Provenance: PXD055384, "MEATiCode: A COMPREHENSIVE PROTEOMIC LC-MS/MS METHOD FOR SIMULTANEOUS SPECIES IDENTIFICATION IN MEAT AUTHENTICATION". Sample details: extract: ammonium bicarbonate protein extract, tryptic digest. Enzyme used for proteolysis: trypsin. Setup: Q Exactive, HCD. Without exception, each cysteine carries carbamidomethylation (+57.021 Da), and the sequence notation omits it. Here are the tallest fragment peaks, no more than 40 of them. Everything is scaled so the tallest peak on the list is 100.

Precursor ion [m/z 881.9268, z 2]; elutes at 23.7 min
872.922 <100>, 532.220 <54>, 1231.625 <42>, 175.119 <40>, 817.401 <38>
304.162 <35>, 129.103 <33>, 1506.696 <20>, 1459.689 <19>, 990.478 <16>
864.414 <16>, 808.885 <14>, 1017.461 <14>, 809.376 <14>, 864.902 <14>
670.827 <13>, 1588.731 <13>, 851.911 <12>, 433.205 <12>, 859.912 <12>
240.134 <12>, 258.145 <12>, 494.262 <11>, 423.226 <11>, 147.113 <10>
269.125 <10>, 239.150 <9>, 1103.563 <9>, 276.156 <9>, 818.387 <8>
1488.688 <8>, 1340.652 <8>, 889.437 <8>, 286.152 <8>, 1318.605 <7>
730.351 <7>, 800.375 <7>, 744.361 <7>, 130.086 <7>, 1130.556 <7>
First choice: ERMDQITAQKEEER
Probability: 99%
Calculated monoisotopic mass: 1761.8316 Da
Share of listed intensity explained: 64%
Precursor neutral mass: 1761.839 Da
Order not shown by the fragments: M3-D4, A8-E11
Peak labels: [(175.119, "y1"), (240.134, "KE-H2O internal"), (258.145, "KE internal"), (269.125, "b2-NH3"), (286.152, "b2"), (304.162, "y2"), (433.205, "y3"), (532.220, "b4"), (730.351, "b12++"), (808.885, "y13-NH3++"), (817.401, "y13++"), (872.922, "parent-H2O++"), (889.437, "y7"), (990.478, "y8"), (1103.563, "y9"), (1231.625, "y10"), (1459.689, "b12"), (1588.731, "b13")]